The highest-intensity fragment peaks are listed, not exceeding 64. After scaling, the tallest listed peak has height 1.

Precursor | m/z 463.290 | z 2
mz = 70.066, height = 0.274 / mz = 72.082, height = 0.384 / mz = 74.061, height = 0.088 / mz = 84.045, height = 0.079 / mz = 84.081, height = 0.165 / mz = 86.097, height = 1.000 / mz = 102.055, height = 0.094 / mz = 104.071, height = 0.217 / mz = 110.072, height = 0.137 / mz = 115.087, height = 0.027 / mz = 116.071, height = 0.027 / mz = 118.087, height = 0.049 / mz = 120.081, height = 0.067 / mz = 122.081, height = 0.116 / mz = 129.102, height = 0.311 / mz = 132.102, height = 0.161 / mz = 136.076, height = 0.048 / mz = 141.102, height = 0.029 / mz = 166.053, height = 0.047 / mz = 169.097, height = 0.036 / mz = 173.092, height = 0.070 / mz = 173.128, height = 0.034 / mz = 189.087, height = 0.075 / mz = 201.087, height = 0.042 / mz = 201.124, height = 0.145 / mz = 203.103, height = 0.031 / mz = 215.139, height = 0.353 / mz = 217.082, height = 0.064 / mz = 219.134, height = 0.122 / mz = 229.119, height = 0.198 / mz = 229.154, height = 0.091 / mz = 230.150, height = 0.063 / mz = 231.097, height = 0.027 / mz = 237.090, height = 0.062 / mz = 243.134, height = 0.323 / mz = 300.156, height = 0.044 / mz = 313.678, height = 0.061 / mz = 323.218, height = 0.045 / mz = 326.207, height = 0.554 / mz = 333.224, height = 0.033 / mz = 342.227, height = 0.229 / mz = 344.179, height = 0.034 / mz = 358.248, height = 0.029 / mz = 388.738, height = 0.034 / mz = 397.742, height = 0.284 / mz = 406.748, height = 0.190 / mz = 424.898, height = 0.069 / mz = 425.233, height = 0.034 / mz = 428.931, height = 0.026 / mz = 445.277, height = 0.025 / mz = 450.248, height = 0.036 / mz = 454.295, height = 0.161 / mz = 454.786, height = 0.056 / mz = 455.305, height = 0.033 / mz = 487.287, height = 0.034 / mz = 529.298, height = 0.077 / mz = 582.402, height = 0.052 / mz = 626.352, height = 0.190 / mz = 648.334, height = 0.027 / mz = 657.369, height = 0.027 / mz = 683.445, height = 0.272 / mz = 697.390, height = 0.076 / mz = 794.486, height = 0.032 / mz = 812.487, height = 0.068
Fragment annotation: 132.102 -> y_1, 229.154 -> y_2, 326.207 -> y_3, 582.402 -> y_5, 683.445 -> y_6, 342.227 -> y_6²⁺, 812.487 -> y_7, 406.748 -> y_7²⁺, 243.134 -> b_2, 344.179 -> b_3, 397.742 -> b_7²⁺, 333.224 -> y_6-H2O²⁺, 388.738 -> b_7-H2O²⁺, 215.139 -> a_2, 203.103 -> ET-CO internal, 230.150 -> TK internal, 231.097 -> ET internal, 487.287 -> ETKK internal, 70.066 -> immonium P, 74.061 -> immonium T, 84.045 -> immonium E-H2O, 84.081 -> immonium K-NH3, 86.097 -> immonium L/I, 102.055 -> immonium E
Putative IDs:
1. IETKKPPL	99%
PTMs: none
Calculated mass: 924.5644 Da
Share of listed intensity explained: 57%
From protein: U2 snRNP-associated SURP motif-containing protein (U2SURP, O15042)
Order not shown by the fragments: none

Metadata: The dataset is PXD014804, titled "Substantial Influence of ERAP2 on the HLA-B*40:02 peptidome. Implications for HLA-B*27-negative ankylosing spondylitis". This sample is of Homo sapiens origin. Recorded for this sample: strain: HMy2.C1R transfected with HLA-B*40:02; material: B lymphoblastoid cells; extract: HLA class I-bound peptides (W6/32 immunoaffinity, acid elution). Undigested sample; no protease applied. These are HCD spectra acquired on Q Exactive.